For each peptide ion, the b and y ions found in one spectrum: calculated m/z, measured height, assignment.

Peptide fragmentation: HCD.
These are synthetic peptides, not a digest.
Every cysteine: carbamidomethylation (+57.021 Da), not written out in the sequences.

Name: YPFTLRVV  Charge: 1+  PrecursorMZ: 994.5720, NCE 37
877.493 : 17% b7,
831.509 : 30% y7,
778.425 : 85% b6,
622.324 : 20% b5,
587.388 : 10% y5,
509.239 : 60% b4,
486.340 : 37% y4,
408.192 : 50% b3,
373.256 : 19% y3,
261.123 : 100% b2,
217.155 : 9% y2

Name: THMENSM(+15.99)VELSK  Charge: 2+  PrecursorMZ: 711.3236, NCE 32
1188.502 : 3% b10,
1183.533 : 31% y10,
1075.418 : 9% b9,
1052.493 : 13% y9,
946.376 : 7% b8,
923.450 : 6% y8,
847.307 : 9% b7,
809.407 : 3% y7,
722.375 : 2% y6,
700.272 : 5% b6,
660.800 : 17% y11(2+),
613.240 : 4% b5,
575.340 : 5% y5,
538.213 : 2% b9(2+),
499.197 : 6% b4,
476.271 : 11% y4,
473.691 : 2% b8(2+),
424.157 : 4% b7(2+),
370.154 : 28% b3,
347.229 : 14% y3,
239.114 : 100% b2,
234.145 : 25% y2,
147.113 : 10% y1

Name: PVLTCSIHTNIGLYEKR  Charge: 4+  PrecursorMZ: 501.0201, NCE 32
1230.659 : 4% y10,
1093.600 : 10% y9,
992.552 : 6% y8,
902.972 : 8% y15(2+),
878.509 : 6% y7,
846.430 : 66% y14(2+),
795.906 : 61% y13(2+),
771.407 : 3% b7,
765.425 : 48% y6,
715.891 : 22% y12(2+),
708.404 : 24% y5,
703.877 : 3% b13(2+),
672.375 : 8% y11(2+),
658.323 : 12% b6,
647.335 : 29% b12(2+),
635.340 : 9% y16(3+),
618.824 : 9% b11(2+),
615.833 : 48% y10(2+),
602.317 : 54% y15(3+),
595.320 : 100% y4,
571.291 : 5% b5,
564.623 : 42% y14(3+),
562.282 : 67% b10(2+),
547.304 : 26% y9(2+),
530.940 : 17% y13(3+),
505.260 : 8% b9(2+),
496.780 : 25% y8(2+),
477.597 : 2% y12(3+),
454.737 : 8% b8(2+),
439.758 : 6% y7(2+),
432.257 : 50% y3,
410.891 : 19% y10(3+),
383.216 : 16% y6(2+),
354.706 : 13% y5(2+),
310.213 : 15% b3,
303.214 : 41% y2,
298.164 : 47% y4(2+),
216.632 : 2% y3(2+),
197.128 : 90% b2,
175.119 : 32% y1,
152.111 : 6% y2(2+)

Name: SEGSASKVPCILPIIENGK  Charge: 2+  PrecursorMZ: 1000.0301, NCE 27
1439.756 : 5% b14,
1352.761 : 14% y12,
1253.692 : 85% y11,
1229.620 : 17% b12,
1116.535 : 10% b11,
891.993 : 5% y17(2+),
883.525 : 10% y8,
784.447 : 3% y14(2+),
770.441 : 46% y7,
746.368 : 100% b8,
647.299 : 20% b7,
627.350 : 4% y11(2+),
560.304 : 16% y5,
519.205 : 5% b6,
447.220 : 13% y4,
432.173 : 6% b5,
318.177 : 16% y3,
204.134 : 4% y2,
147.113 : 8% y1

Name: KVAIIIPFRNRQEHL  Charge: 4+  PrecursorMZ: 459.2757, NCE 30
803.962 : 16% y13(2+),
768.444 : 19% y12(2+),
711.902 : 72% y11(2+),
655.360 : 35% y10(2+),
638.460 : 1% b6,
598.818 : 100% y9(2+),
569.334 : 6% y14(3+),
568.334 : 10% b14(3+),
550.291 : 2% y8(2+),
536.311 : 13% y13(3+),
525.376 : 16% b5,
522.647 : 3% b13(3+),
512.632 : 10% y12(3+),
476.757 : 1% y7(2+),
474.937 : 4% y11(3+),
437.242 : 2% y10(3+),
412.292 : 8% b4,
399.548 : 7% y9(3+),
398.707 : 1% y6(2+),
299.208 : 2% b3,
269.161 : 2% y2,
228.171 : 4% b2,
132.102 : 9% y1

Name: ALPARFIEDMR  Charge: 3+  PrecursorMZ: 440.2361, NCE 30
810.381 : 4% y6,
663.313 : 1% y5,
567.790 : 100% y9(2+),
550.229 : 8% y4,
519.263 : 28% y8(2+),
483.745 : 4% y7(2+),
421.186 : 5% y3,
306.159 : 90% y2,
185.128 : 13% b2,
175.119 : 11% y1

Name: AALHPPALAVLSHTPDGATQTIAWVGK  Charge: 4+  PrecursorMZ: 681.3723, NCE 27
976.515 : 9% y19(2+),
975.016 : 11% b20(2+),
940.997 : 6% y18(2+),
910.986 : 25% b19(2+),
891.463 : 17% y17(2+),
884.482 : 13% y26(3+),
860.462 : 100% b18(2+),
842.488 : 20% b9,
824.944 : 52% b17(2+),
796.433 : 12% b16(2+),
774.451 : 83% y7,
690.393 : 35% b14(2+),
684.029 : 10% b21(3+),
650.346 : 8% b20(3+),
607.660 : 19% b19(3+),
560.319 : 79% y5,
502.282 : 8% y9(2+),
489.282 : 25% y4,
471.282 : 16% b10(2+),
421.748 : 10% b9(2+),
393.224 : 40% b4,
337.205 : 7% y6(2+),
303.203 : 18% y3,
256.166 : 6% b3,
204.134 : 39% y2,
147.113 : 14% y1,
143.081 : 7% b2

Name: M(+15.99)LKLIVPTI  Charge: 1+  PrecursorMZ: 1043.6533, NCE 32
783.534 : 3% y7,
714.458 : 100% b6,
615.390 : 71% b5,
502.306 : 69% b4,
429.271 : 7% y4,
389.222 : 27% b3,
330.202 : 11% y3,
261.127 : 22% b2

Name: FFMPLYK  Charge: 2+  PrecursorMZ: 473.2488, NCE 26
798.422 : 48% y6,
651.353 : 100% y5,
520.313 : 64% y4,
426.185 : 2% b3,
423.260 : 4% y3,
326.180 : 1% y5(2+),
310.176 : 20% y2,
295.144 : 50% b2,
147.113 : 5% y1

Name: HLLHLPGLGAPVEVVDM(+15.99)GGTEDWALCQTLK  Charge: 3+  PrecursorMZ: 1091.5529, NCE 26
1740.757 : 16% y15,
1532.895 : 17% b15,
1478.694 : 50% y13,
1421.673 : 16% y12,
1312.662 : 14% b25(2+),
1263.604 : 44% y10,
1205.715 : 18% b12,
1134.561 : 18% y9,
1132.532 : 16% y20(2+),
1127.562 : 17% b22(2+),
1019.534 : 15% y8,
1009.594 : 66% b10,
926.493 : 17% b18(2+),
897.982 : 36% b17(2+),
833.455 : 36% y7,
824.464 : 49% b16(2+),
766.951 : 16% b15(2+),
762.418 : 21% y6,
717.417 : 100% b14(2+),
667.883 : 85% b13(2+),
649.334 : 44% y5,
614.377 : 64% b5,
505.301 : 36% b10(2+),
501.293 : 11% b4